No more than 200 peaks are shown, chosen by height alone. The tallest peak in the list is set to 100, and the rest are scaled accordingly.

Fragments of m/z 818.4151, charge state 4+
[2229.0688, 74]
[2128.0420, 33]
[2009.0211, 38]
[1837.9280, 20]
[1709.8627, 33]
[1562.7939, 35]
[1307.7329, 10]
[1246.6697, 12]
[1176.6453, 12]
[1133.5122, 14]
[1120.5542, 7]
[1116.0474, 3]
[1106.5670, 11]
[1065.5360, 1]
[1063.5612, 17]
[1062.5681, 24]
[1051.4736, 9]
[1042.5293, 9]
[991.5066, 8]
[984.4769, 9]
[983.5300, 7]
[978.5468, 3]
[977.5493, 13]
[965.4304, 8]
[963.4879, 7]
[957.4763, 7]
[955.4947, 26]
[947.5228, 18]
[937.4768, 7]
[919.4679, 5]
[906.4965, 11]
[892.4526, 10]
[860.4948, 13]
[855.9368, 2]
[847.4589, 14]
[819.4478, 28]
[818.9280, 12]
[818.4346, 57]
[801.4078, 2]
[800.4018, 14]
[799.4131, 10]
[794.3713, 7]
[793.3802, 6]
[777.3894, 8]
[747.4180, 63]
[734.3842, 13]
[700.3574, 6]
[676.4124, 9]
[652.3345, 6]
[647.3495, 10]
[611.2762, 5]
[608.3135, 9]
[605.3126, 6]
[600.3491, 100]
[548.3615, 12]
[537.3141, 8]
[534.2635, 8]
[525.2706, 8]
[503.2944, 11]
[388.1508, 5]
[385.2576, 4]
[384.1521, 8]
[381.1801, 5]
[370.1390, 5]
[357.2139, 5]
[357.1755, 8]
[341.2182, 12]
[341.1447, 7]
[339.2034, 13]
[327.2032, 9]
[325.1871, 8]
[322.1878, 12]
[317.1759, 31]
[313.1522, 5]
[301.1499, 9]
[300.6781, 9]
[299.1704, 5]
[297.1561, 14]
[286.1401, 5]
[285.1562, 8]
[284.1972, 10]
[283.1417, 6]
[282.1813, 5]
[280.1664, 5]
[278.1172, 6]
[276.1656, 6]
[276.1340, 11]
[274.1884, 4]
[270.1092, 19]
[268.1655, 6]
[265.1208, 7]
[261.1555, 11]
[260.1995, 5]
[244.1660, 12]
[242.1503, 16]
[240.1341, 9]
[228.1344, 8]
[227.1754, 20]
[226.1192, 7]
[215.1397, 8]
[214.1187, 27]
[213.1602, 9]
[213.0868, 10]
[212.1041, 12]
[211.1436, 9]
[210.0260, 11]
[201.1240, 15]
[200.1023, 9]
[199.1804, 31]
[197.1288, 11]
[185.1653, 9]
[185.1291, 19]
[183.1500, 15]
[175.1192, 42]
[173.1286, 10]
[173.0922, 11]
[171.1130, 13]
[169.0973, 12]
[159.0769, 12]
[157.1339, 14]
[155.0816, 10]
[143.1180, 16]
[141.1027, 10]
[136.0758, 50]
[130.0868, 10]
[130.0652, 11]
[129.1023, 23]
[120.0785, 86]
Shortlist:
- SADGGVSATTTANPGDPLQANVAIDSLFPAASVR, probability 90%
Mods: none
Elemental formula: C139H224N40O51
Monoisotopic mass: 3269.6164 Da
Precursor mass error: +4.5 ppm
Bonds covered: 11 of 33
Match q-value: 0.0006
Precursor neutral mass: 3269.631 Da
Residues the ladder does not order: S1-A2, D3-G5, V6-N13, P14-V22, A23-I24, D25-S26, A30-S32
Matched peaks:
* 600.3491 = y6
* 747.4180 = y7
* 175.1192 = y1
* 214.1187 = int. GGV
* 1062.5681 = y10
* 270.1092 = int. PGD
* 1133.5122 = b13
* 339.2034 = int. PLQ
* 860.4948 = y8
* 159.0769 = b2
* 1246.6697 = y12
* 503.2944 = y5
* 284.1972 = int. VAI
* 301.1499 = int. GGVS
* 300.6781 = y6++
* 240.1341 = int. PAA
* 285.1562 = int. ANV
* 384.1521 = int. NPGD
* 983.5300 = y19-H2O++
* 283.1417 = int. ANP
* 388.1508 = b5
* 370.1390 = b5-H2O
* 274.1884 = y2

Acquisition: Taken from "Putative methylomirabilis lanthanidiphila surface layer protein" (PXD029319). The sample was obtained from Candidatus Methylomirabilis lanthanidiphila. Recorded for this sample: material: enriched S-layer patches from bioreactor enrichment culture; medium: nitrite mineral medium with methane; extract: S-layer enrichment (SDS boiling, ultracentrifugation). Protease for the digest: trypsin. The mass spectrometer was Q Exactive.